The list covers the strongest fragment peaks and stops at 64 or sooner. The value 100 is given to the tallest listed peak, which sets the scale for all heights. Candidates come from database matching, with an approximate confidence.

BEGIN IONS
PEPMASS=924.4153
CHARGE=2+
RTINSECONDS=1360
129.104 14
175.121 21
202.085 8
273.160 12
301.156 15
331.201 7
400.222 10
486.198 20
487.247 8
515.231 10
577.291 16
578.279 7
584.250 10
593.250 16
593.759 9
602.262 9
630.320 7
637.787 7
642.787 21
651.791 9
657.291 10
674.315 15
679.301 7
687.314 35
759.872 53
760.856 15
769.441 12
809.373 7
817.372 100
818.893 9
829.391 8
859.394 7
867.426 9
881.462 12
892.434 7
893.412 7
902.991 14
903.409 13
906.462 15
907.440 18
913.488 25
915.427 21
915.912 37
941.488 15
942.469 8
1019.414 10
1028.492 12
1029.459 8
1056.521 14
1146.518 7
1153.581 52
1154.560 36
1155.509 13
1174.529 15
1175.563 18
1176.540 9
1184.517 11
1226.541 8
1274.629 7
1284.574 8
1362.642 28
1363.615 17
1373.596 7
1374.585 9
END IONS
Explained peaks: 175.121 [y(1)], 674.315 [y(6)], 859.394 [y(8)], 1019.414 [y(9)], 1362.642 [y(12)], 759.872 [y(13)++], 817.372 [y(14)++], 486.198 [b(4)], 829.391 [b(7)], 657.291 [y(6)-NH3]
Hits:
1. [Acetyl]-GDDRPFVC[Carbamidomethyl]NAPGC[Carbamidomethyl]GQR - high
Mods: acetylation on the N-terminus, carbamidomethylation on C8 and carbamidomethylation on C13
Elemental formula: C74H114N26O26S2
Calculated monoisotopic mass: 1846.7839 Da
Error: +17.4 ppm
Matched intensity: 27%
Bond coverage: 7 of 15
From protein: Cyclic AMP-dependent transcription factor ATF-7 (ATF7, P17544)
Protein's organism: Homo sapiens
Neutral mass: 1846.816 Da
Residues whose order the peaks leave open: G1-D2, P5-V7, N9-A10, P11-Q15

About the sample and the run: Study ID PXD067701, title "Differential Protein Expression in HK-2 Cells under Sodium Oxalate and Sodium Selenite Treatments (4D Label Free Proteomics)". Sampled organism(s): Homo sapiens. Experimental condition: strain: HK-2; material: cells. The peptides result from digestion with trypsin. MS instrument: Q Exactive | fragmentation: HCD.